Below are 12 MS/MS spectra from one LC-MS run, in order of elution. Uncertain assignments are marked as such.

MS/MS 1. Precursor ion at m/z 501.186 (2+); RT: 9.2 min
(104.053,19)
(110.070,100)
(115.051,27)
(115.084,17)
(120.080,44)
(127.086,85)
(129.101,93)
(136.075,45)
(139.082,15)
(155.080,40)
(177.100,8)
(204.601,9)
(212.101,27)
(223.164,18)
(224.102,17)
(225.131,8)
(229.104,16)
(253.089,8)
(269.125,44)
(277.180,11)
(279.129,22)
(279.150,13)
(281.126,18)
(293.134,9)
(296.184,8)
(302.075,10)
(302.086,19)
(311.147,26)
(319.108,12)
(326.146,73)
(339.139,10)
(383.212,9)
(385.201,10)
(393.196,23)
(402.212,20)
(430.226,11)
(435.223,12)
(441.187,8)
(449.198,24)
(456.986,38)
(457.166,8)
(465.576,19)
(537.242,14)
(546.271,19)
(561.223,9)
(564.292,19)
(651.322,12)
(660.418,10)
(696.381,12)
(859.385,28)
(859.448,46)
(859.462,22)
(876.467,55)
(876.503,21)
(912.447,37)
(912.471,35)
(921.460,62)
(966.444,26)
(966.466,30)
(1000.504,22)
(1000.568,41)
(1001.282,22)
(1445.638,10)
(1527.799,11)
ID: unidentified

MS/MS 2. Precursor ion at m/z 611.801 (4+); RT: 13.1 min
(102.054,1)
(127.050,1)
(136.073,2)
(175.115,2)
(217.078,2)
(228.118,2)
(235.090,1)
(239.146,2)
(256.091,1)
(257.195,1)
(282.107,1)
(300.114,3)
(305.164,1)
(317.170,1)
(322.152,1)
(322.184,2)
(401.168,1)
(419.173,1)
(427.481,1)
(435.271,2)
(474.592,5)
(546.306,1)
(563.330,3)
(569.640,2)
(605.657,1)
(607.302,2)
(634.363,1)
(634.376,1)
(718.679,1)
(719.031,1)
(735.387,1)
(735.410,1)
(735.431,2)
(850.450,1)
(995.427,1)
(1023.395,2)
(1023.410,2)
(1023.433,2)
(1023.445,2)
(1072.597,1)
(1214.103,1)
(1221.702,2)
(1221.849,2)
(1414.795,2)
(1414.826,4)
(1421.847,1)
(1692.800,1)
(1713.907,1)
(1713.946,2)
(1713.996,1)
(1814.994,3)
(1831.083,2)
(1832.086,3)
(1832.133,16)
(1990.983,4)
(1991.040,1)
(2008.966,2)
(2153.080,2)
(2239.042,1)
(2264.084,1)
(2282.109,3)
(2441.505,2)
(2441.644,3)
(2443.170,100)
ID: GSEYWDRETRSARDTAQIFR 90%
PTMs: none
Protein match: HLA class I histocompatibility antigen, alpha chain E (HLA-E, P13747)
Organism: Homo sapiens
Order not fixed by the main ion series: G1-D6, R7-E8, T9-R13
Assignments: y1 +R 175.115; y2 +F 322.184; y3 +I 435.271; y4 +Q 563.330; y5 +A 634.363; y6 +T 735.410; y7 +D 850.450; y12^3+ 474.592; y14^3+ +RE 569.640; b8 1023.410; y2-17 305.164; y4-17 546.306; y16-17 1990.983; y17-18 2153.080; y18-18 2282.109; b2-18 127.050; b3-18 256.091; a8 995.427; prec-18^4+ 607.302; imm E 102.054; imm Y 136.073

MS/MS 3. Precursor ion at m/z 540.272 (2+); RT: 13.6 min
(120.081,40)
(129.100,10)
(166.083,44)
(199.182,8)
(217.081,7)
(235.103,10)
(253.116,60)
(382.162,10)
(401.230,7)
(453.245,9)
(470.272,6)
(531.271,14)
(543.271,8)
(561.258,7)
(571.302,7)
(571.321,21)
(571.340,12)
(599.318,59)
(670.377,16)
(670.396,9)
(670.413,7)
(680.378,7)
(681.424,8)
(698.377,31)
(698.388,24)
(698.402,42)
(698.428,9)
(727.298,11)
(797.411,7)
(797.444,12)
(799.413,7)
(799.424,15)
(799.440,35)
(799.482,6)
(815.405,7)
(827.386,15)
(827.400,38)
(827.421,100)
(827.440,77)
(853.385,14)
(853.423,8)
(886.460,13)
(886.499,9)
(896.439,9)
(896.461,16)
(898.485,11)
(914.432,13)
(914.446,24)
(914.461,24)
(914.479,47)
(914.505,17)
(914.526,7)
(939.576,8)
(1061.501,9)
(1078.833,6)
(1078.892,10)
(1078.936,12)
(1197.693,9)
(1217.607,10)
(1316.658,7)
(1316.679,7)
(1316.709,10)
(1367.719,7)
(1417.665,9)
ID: ALREEVESF 95%
PTMs: none
Protein match: Serine hydroxymethyltransferase, cytosolic (SHMT1, P34896)
Organism: Homo sapiens
Order not fixed by the main ion series: A1-E4
Assignments: y1 +F 166.083; y2 +S 253.116; y3 +E 382.162; b4 470.272; b5 +E 599.318; b6 +V 698.388; b7 +E 827.421; b8 +S 914.461; y2-18 235.103; b4-17 453.245; b6-18 680.378; b8-18 896.439; a5 571.321; a6 670.396; a7 799.424; a8 886.460; prec-18^2+ 531.271; imm F 120.081

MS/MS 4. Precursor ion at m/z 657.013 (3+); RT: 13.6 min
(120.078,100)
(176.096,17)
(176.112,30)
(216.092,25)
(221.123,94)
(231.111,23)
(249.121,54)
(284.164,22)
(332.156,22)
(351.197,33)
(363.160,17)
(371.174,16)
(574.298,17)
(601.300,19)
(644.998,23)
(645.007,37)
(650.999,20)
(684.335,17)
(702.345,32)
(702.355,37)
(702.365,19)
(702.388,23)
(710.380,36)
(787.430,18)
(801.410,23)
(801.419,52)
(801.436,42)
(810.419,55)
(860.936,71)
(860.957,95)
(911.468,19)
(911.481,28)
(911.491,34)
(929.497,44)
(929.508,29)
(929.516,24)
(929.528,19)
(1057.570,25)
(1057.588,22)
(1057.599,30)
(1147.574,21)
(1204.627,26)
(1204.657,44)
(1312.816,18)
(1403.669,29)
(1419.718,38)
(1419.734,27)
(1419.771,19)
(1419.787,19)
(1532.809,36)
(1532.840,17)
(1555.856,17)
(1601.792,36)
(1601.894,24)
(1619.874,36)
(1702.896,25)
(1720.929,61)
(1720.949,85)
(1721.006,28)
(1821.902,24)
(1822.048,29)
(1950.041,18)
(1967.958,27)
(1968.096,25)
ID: FTTSLTNFQKVQRQAAE 99%
PTMs: none
Protein match: Syntaxin-7 (STX7, O15400)
Organism: Homo sapiens
Order not fixed by the main ion series: F1-T2, T6-N7, R13-A16
Assignments: y5 574.298; y6 +Q 702.355; y7 +V 801.419; y8 +K 929.516; y9 +Q 1057.570; y10 +F 1204.657; y12 +TN 1419.734; y12^2+ 710.380; y13 +L 1532.809; y14 +S 1619.874; y14^2+ 810.419; y15 +T 1720.929; y15^2+ 860.957; b2 +FT 249.121; b16 1821.902; b16^2+ 911.481; y6-18 684.335; y8-18 911.491; y14-18 1601.792; y15-18 1702.896; b2-18 231.111; b3-18 332.156; a2 221.123; prec-18^3+ 650.999; TNF internal 363.160; imm F 120.078

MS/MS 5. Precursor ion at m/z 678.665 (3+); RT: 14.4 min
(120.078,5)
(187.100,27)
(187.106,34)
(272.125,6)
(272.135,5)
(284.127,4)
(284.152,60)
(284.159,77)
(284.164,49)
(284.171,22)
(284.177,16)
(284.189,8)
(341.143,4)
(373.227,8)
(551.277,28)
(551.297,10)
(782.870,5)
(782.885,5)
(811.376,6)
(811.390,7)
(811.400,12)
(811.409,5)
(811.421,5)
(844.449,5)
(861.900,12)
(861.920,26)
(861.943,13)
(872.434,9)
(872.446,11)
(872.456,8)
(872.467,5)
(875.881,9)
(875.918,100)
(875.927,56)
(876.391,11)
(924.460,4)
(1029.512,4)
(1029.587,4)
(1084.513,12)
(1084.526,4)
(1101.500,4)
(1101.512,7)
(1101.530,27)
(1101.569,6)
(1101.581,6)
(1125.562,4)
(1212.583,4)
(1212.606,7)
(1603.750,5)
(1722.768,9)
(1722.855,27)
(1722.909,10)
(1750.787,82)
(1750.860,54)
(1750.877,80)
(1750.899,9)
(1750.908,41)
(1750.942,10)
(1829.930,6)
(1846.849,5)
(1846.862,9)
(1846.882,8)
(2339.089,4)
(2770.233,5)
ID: RDLNRSFPDQFSTGEPPA 90%
PTMs: none
Protein match: Carboxypeptidase D (CPD, O75976)
Organism: Homo sapiens
Order not fixed by the main ion series: R1-D2, L3-D9, Q10-T13, P17-A18
Assignments: y2 +PA 187.106; y3 +P 284.159; b2 +RD 272.135; b9 1101.530; b9^2+ 551.277; b13^2+ 782.885; b14^2+ +G 811.390; b15 +E 1750.787; b15^2+ 875.918; b16^2+ +P 924.460; b7-17 872.434; b9-17 1084.513; b10-17 1212.583; b14-18 1603.750; GEP internal 284.127; PDQ internal 341.143; imm F 120.078

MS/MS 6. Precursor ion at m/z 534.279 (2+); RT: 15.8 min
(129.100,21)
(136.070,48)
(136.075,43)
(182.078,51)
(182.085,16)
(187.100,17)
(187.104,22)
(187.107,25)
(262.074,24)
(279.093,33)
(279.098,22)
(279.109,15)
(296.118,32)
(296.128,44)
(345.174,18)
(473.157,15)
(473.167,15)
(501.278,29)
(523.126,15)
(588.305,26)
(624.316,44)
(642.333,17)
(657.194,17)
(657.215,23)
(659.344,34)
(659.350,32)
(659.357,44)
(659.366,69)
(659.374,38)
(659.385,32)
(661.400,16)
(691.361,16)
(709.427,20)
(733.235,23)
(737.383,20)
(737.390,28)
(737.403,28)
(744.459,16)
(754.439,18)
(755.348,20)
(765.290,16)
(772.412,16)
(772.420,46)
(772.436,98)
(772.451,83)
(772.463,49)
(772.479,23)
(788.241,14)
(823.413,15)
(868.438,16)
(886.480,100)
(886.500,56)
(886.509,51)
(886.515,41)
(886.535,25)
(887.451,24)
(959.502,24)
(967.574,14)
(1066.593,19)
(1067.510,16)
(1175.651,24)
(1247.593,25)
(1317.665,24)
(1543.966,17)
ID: unidentified

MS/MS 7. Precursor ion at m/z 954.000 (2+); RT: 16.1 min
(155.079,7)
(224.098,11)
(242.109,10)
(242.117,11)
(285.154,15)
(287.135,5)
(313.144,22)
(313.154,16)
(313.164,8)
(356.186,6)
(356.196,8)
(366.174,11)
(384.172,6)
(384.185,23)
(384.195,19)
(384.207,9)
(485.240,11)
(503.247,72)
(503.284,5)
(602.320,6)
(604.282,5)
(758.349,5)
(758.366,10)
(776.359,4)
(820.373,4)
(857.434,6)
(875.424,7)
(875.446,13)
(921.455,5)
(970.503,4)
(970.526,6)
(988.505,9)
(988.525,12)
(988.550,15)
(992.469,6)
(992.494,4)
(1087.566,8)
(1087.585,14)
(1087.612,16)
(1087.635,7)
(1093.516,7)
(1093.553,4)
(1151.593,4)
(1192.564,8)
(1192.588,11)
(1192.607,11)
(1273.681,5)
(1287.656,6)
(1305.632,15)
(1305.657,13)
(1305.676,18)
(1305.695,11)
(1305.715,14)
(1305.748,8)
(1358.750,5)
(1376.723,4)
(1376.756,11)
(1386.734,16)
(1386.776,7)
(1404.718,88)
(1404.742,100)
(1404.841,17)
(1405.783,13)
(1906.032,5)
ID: GPYPGPGGHTATVLVPSGAAT 90%
PTMs: none
Protein match: Cell death-inducing p53-target protein 1 (CDIP1, Q9H305)
Organism: Homo sapiens
Order not fixed by the main ion series: G1-P2, Y3-H9, P16-T21
Assignments: y6 503.247; y7 +V 602.320; y12 1087.612; b2 +GP 155.079; b9 820.373; b10 +T 921.455; b11 +A 992.469; b12 +T 1093.516; b13 +V 1192.564; b14 +L 1305.657; b15 +V 1404.718; y6-18 485.240; b14-18 1287.656; b15-18 1386.734; a15 1376.723; PSG internal 242.117; SGAA internal 287.135; PSGA internal 313.154; PGPGG internal 366.174; PSGAA internal 384.185

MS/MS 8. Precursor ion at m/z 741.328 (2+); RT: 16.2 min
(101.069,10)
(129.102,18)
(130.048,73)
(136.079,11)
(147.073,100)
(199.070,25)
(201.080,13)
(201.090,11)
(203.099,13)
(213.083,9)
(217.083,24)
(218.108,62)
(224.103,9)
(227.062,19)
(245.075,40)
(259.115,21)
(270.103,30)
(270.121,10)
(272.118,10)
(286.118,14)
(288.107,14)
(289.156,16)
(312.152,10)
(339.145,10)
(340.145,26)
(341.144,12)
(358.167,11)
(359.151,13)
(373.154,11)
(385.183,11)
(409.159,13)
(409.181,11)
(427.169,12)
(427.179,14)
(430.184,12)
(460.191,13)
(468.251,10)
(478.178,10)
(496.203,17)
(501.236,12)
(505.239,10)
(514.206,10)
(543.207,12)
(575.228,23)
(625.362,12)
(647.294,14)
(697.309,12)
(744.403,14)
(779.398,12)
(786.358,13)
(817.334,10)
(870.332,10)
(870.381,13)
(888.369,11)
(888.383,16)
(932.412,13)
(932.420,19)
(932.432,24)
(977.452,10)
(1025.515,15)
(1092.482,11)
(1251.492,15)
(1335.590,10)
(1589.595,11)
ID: EDSYGNTPLSEAAAG 90%
PTMs: none
Protein match: IQ motif and ankyrin repeat domain-containing protein 1 (IQANK1, A8MXQ7)
Organism: Homo sapiens
Order not fixed by the main ion series: E1-D2, S3-L9, S10-E11, A14-G15
Assignments: y2 +AG 147.073; y3 +A 218.108; y4 +A 289.156; y6 +SE 505.239; b2 +ED 245.075; b9 977.452; b13 1335.590; b2-18 227.062; a2 217.083; imm Y 136.079

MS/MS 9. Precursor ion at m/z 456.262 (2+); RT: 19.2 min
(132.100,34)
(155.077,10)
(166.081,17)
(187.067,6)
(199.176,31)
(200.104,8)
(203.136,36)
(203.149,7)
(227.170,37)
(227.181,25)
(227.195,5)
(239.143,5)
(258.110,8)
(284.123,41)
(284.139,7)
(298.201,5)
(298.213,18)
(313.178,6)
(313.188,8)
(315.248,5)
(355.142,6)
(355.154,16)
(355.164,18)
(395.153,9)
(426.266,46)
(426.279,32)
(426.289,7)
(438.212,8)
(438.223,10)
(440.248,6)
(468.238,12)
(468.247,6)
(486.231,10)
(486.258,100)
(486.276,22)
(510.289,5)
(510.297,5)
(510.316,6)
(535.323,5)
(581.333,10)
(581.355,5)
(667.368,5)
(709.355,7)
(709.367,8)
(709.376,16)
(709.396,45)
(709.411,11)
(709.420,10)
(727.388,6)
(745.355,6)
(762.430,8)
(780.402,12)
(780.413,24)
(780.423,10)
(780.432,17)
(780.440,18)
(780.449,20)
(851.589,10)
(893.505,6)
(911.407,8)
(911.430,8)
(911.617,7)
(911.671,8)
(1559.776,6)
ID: LLAQPGEAL 85%
PTMs: none
Protein match: Telomeric repeat-binding factor 2-interacting protein 1 (TERF2IP, Q9NYB0)
Organism: Homo sapiens
Order not fixed by the main ion series: P5-E7
Assignments: y1 +L 132.100; y2 +A 203.136; y5 +PGE 486.258; b2 +LL 227.170; b3 +A 298.213; b4 +Q 426.266; b7 +PGE 709.396; b8 +A 780.423; y5-18 468.247; b8-18 762.430; a2 199.176; GEA internal 258.110; PGE internal 284.123; LAQ internal 313.188; PGEA internal 355.154

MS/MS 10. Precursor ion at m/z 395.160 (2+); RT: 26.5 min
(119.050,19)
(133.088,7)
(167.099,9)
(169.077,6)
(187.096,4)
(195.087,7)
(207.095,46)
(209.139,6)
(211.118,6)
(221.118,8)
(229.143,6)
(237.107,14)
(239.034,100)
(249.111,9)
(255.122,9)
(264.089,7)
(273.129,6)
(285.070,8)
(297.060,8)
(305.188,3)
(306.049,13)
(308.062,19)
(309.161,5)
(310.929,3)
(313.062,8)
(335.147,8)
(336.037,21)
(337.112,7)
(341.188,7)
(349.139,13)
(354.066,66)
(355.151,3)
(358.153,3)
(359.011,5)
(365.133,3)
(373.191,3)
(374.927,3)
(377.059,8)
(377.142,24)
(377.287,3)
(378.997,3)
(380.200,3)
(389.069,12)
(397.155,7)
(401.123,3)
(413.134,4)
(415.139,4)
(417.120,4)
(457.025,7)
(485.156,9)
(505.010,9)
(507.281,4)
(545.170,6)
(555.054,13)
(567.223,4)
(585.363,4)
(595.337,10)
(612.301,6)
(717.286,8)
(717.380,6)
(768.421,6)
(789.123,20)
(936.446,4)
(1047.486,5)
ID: not identified

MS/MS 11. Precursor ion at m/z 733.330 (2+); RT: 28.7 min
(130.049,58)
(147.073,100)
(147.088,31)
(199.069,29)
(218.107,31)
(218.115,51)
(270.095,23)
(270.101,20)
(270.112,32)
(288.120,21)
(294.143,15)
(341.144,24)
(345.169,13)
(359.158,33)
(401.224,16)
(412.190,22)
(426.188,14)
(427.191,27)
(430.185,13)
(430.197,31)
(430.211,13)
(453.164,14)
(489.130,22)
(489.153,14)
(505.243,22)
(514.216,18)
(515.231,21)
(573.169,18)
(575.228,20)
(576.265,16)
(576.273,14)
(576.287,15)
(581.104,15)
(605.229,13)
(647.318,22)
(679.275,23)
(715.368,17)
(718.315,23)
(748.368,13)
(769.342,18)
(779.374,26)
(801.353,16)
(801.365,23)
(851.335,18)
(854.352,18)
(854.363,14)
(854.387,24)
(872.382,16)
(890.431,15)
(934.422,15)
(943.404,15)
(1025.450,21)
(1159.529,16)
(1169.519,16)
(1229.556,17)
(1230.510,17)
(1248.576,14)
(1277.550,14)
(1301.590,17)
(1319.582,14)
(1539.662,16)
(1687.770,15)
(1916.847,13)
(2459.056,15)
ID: no peptide assigned

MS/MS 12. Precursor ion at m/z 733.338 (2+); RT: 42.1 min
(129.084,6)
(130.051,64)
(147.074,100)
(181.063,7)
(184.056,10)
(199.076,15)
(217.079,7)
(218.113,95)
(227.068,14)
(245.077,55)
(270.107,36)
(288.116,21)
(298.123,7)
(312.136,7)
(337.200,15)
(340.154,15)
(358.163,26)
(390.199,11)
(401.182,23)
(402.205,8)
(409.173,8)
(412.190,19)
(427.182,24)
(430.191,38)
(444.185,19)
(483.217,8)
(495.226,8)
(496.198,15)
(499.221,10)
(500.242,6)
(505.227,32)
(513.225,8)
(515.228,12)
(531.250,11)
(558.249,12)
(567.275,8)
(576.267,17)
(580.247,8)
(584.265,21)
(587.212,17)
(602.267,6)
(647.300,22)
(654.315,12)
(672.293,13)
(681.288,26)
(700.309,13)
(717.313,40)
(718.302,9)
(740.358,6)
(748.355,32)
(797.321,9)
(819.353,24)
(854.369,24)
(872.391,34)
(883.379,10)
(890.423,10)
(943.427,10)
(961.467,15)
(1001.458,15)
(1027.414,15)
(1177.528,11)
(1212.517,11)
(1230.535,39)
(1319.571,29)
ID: not identified

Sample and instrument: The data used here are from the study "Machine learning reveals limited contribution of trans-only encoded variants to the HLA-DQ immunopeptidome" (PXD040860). Organism(s): Homo sapiens. Recorded for this sample: run type: fraction series; strain: IHW09060; material: HLA-homozygous B lymphoblastoid cells; medium: RPMI with 15% fetal bovine serum and sodium pyruvate; extract: HLA-DQ-bound peptides (SPVL3 antibody affinity eluate); fraction: RP-HPLC fraction 20. Proteolytic digestion was not part of the sample preparation. Source instrument: TripleTOF 5600.